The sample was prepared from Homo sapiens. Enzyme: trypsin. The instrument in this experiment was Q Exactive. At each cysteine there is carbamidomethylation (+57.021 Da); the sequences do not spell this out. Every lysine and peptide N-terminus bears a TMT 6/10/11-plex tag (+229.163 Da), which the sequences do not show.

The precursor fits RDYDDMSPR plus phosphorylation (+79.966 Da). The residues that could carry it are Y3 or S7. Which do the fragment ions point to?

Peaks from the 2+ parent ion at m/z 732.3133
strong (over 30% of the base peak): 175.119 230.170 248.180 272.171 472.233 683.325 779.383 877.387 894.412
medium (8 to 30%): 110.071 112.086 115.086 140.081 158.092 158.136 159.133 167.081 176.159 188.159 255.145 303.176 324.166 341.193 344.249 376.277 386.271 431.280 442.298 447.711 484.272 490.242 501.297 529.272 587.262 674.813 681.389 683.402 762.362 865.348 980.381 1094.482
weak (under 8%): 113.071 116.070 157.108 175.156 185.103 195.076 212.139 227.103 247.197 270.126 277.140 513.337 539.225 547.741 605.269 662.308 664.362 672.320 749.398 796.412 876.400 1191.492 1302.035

So it is S7: RDYDDMS(ph)PR. Judged by b(5)++ at 447.711, b(4) at 779.383 and b(5) at 894.412, the fit is to S7 and not to Y3.

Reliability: very strong
Labelled peaks: 175.119 (y(1)) | 272.171 (y(2)) | 386.271 (b(1)) | 501.297 (b(2)) | 664.362 (b(3)) | 779.383 (b(4)) | 894.412 (b(5)) | 447.711 (b(5)++) | 157.108 (y(1)-H2O) | 158.092 (y(1)-NH3) | 255.145 (y(2)-NH3) | 341.193 (y(3)-H3PO4) | 472.233 (y(4)-H3PO4) | 587.262 (y(5)-H3PO4) | 865.348 (y(7)-H3PO4) | 980.381 (y(8)-H3PO4) | 484.272 (b(2)-NH3) | 762.362 (b(4)-NH3) | 876.400 (b(5)-H2O) | 877.387 (b(5)-NH3) | 1094.482 (b(7)-H3PO4) | 547.741 (b(7)-H3PO4++) | 683.325 (precursor-H3PO4++) | 112.086 (immonium R-NH3) | 230.170 (intact tag)